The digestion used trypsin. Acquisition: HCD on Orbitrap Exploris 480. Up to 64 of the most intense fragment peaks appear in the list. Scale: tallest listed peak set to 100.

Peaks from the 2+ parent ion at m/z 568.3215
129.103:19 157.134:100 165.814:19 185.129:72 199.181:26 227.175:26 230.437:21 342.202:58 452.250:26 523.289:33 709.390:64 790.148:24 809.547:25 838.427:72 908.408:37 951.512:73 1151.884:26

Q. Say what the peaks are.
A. y4 452.250, y5 523.289, y7 709.390, y8 838.427, y9 951.512, b2 185.129, y1-18 129.103, a2 157.134, internal LL-28 199.181, internal LL 227.175

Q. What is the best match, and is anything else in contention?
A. ALLESVAFGTK
Reliability: 99%

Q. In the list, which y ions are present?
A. y4, y5, y7, y8 and y9.

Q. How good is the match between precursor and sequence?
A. Theoretical m/z 568.3215; mass error 0.0 ppm.

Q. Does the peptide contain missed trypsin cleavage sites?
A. Count: 0.